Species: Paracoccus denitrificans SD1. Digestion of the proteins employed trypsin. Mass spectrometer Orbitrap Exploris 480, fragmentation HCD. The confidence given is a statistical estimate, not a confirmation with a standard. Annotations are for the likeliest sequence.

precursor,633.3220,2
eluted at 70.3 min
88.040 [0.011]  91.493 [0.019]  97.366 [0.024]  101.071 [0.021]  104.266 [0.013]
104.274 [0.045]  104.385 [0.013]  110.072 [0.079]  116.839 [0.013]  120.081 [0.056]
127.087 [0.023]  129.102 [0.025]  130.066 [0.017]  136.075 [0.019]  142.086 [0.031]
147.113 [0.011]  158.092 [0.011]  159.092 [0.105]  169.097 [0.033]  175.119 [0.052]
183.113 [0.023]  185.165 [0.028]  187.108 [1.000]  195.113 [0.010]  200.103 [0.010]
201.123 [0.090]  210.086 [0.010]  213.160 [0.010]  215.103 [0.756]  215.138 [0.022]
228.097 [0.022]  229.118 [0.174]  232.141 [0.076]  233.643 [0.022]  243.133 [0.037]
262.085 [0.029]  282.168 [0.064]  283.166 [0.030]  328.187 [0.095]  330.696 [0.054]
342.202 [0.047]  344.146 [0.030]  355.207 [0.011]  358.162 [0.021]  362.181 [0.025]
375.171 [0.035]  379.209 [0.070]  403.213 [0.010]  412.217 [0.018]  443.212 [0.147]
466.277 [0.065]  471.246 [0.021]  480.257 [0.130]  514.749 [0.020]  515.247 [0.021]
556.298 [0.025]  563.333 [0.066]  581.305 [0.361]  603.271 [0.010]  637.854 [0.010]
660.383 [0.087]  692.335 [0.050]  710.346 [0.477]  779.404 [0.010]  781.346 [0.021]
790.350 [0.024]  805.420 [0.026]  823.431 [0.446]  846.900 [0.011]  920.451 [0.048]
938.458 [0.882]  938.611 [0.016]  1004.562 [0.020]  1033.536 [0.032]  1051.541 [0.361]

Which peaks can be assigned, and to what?
175.119: y1 +R
232.141: y2 +G
379.209: y3 +F
480.257: y4 +T
581.305: y5 +T
710.346: y6 +E
823.431: y7 +L
412.217: y7^2+
938.458: y8 +D
1051.541: y9 +I
215.103: b2 +DV
328.187: b3 +I
443.212: b4 +D
556.298: b5 +L
158.092: y1-NH3
362.181: y3-NH3
692.335: y6-H2O
805.420: y7-H2O
403.213: y7-H2O^2+
920.451: y8-H2O
1033.536: y9-H2O
88.040: a1
187.108: a2
185.165: internal-VI-CO
201.123: internal-ID-CO
213.160: internal-VI
215.138: internal-LE-CO
229.118: internal-ID
243.133: internal-LE
342.202: internal-IDL
358.162: internal-DLE
471.246: internal-IDLE
120.081: imm. F

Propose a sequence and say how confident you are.
DVIDLETTFGR
Chance of being right: 99%

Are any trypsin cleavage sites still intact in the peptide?
Count: 0.

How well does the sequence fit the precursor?
Using the theoretical m/z of 633.3222, one obtains an error of -0.4 ppm.

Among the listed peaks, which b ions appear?
b2, b3, b4 and b5.